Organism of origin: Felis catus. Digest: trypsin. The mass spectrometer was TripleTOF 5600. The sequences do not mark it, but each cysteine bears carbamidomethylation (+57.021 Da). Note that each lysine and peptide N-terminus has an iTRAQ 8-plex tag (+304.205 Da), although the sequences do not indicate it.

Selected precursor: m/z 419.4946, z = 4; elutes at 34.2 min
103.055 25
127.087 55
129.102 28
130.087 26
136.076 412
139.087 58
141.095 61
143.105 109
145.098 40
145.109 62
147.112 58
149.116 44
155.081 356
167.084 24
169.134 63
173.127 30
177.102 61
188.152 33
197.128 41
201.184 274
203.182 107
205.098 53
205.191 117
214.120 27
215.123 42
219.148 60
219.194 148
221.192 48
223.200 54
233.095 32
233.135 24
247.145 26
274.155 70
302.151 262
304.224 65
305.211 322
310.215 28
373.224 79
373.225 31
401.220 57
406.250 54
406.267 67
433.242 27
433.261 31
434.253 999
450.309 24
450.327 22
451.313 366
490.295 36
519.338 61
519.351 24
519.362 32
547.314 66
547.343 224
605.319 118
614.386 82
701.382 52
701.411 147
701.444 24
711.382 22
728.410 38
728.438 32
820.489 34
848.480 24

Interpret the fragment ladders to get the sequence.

A neutral mass of 1673.949 Da follows from the precursor at m/z 419.4946 with charge 4+.

Start at 19.018 (water plus a proton) and follow the y series from the C-terminus:
y1 451.313: +432.295 = K(+304.21)
y2 614.386: +163.073 = Y
y3 728.438: +114.052 = N
What remains between the final y ion and the whole peptide (MH+)? 946.52 = a gap that this step does not resolve

b series, read from the N-terminus, starting from a proton (1.007):
b1 434.253: +433.246 = E with the terminal +304.21
b2 547.343: +113.090 = L/I
b4 701.411: +154.068 = perhaps G + P (order unknown)
b5 848.480: +147.069 = F

Across the two ladders, b 848.480 to the complement of y 728.438: 99.05 = V

Result: EL[gap 154.068]FVNYK, incomplete where a mass is shown. Leu and Ile weigh the same, so both are written L.

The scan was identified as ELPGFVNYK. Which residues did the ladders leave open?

154.068 = PG (calculated 154.074)
Total: 1673.960 Da calculated, 1673.949 Da from the precursor.

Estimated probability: 99%
Fragment assignments:
Y immonium 136.076
int(PGF) 302.151
cleaved tag 305.211
int(PGFV) 401.220
a1 406.267
b1 434.253
y1 451.313
a2 519.338
b2 547.343
y2 614.386
b4 701.411
y3 728.438
a5 820.489
b5 848.480